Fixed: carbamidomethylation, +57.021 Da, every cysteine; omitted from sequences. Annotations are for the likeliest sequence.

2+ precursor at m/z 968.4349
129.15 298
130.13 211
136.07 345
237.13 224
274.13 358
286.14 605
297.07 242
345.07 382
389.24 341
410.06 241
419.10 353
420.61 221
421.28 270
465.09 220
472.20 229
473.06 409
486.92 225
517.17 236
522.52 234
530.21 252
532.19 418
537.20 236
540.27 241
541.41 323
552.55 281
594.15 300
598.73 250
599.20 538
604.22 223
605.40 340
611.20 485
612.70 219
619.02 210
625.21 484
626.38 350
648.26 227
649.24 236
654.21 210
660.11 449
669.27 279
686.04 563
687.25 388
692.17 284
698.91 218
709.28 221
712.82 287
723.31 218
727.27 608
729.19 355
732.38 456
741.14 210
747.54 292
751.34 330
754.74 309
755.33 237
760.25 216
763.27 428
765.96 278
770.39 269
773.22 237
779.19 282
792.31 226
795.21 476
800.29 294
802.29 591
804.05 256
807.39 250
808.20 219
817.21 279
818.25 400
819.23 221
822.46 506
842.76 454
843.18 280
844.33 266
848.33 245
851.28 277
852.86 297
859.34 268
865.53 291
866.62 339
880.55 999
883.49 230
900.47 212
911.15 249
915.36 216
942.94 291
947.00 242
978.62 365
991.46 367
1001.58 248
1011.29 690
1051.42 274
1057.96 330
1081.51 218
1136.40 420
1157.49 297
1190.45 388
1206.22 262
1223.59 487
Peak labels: y3 = 389.24, y6 = 802.29, y8(2+) = 540.27, y9 = 1136.40, y10 = 1223.59, b3 = 286.14, b7 = 800.29, y1-18 = 129.15, b5-18 = 532.19, a4 = 421.28, Y immonium = 136.07
Leading candidate: GDIYTYSGNYSYYLEK
Estimated probability: 90%
Other possibilities: none found
Theoretical neutral mass: 1934.8574 Da | Backbone bonds with an ion: 6 of 15 | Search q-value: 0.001 | Observed mass: 1934.855 Da

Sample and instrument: Sampled organism(s): Trichodesmium erythraeum IMS101. Experimental condition: strain: IMS101. Peptides were produced with trypsin as the protease. Note that the instrument was Orbitrap Fusion. Fragment tolerance: 0.5 m/z.